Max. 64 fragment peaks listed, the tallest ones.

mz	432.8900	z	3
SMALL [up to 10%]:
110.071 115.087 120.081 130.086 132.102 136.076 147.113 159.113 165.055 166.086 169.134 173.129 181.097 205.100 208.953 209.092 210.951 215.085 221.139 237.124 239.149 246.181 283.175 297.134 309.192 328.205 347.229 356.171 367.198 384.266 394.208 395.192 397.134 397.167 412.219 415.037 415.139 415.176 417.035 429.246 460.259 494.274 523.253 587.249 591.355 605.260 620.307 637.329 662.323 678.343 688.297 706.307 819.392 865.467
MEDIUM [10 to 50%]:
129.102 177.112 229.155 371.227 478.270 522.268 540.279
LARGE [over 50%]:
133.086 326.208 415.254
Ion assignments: y1+ 147.113 | y2+ 246.181 | y3+ 347.229 | y4+ 478.270 | y5+ 591.355 | b3++ 181.097 | b5+ 605.260 | b6+ 706.307 | b7+ 819.392 | y1-H2O+ 129.102 | y1-NH3+ 130.086 | y2-NH3+ 229.155 | y4-H2O+ 460.259 | b5-H2O+ 587.249 | b6-H2O+ 688.297
Rank 1: KTMEDTLMTVK (confident, 99%)
Modifications: none
Elemental formula: C54H97N13O19S2
Calculated monoisotopic mass: 1295.6465 Da
Error: +1.3 ppm
Explained intensity: 20%
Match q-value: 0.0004
From protein: Arfaptin-2 (ARFIP2, P53365)
Residues: 216-226
Protein's organism: Homo sapiens
Precursor neutral mass: 1295.648 Da
Order not shown by the fragments: K1-M3, E4-D5

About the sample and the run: Source organism: Homo sapiens. Conditions of this sample: material: primary tumor tissue (colon); clinical group: colorectal adenocarcinoma; extract: HLA class I peptides (W6/32 immunoprecipitation). Enzyme field: none; sample not digested. These spectra were measured on Orbitrap Ascend.